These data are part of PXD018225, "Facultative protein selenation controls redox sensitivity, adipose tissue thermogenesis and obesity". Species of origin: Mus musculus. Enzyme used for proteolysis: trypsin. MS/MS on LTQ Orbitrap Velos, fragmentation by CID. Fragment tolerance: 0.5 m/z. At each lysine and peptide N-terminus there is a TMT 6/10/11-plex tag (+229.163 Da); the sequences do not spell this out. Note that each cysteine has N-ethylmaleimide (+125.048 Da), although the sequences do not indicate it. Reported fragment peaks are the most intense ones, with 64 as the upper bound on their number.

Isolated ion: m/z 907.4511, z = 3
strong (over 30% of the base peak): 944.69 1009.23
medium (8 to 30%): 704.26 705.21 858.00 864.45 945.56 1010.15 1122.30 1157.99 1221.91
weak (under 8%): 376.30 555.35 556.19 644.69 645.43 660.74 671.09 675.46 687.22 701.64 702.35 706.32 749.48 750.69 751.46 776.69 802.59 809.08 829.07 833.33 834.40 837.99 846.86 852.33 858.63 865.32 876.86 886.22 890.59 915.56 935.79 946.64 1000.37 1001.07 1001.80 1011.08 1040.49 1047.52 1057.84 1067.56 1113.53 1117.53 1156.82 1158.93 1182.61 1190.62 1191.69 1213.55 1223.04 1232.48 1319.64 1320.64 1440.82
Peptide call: LNEGNSAMANGIEKEPEAQEM [0.99]
Modified residues: only the fixed ones
Theoretical neutral mass: 2719.3199 Da
Matched intensity: 55%
Bond coverage: 8 of 20
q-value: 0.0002
From protein: Septin-9 (Septin9, Q80UG5)
Position in protein: 563-583
Species: Mus musculus
Residues the ladder does not order: L1-A7, M8-A9, N10-I12, E13-K14, P16-E17, E20-M21
Assigned peaks:
y6	704.26
y7	833.33
y9	1319.64
y12++	802.59
b7	915.56
b12++	701.64
b14++	944.69
b15++	1009.23
b17++	1122.30
b18++	1157.99
b19++	1221.91
y13-H2O++	829.07
b10-H2O	1213.55
y9 iso1	1320.64